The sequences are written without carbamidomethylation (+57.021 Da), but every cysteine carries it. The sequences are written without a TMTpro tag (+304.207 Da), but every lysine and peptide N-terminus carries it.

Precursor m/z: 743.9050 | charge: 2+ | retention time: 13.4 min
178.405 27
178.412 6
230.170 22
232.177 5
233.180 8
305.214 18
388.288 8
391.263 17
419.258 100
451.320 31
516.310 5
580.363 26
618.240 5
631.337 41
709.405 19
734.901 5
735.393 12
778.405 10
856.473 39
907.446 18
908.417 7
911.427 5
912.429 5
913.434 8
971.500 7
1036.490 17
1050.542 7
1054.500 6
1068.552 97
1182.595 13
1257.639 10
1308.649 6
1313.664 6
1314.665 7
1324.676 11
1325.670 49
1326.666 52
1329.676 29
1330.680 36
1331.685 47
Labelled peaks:
y_1: 451.320
y_2: 580.363
y_3: 709.405
y_4: 856.473
y_5: 971.500
y_6: 1068.552
b_1: 419.258
b_2: 516.310
b_3: 631.337
b_4: 778.405
b_5: 907.446
b_6: 1036.490
y_6-H2O: 1050.542
a_1: 391.263
p-H2O^2: 734.901
p-NH3^2: 735.393
PDFEE internal: 618.240
whole tag: 305.214
Plausible peptides: {"NPDFEEK": "confident"}
Mods: only the fixed ones | Elemental formula: C54[13C]14H105N11[15N]4O21 | Calculated mass: 1485.7961 Da | Precursor mass error: -0.4 ppm | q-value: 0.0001 | Protein: Phospholipase DDHD1 (DDHD1, Q8NEL9) | Species: Homo sapiens | Observed mass: 1485.795 Da | Residues whose order the peaks leave open: none

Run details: Species of origin: Homo sapiens. enzyme=trypsin. MS2 spectra: HCD, acquired on Orbitrap Fusion Lumos.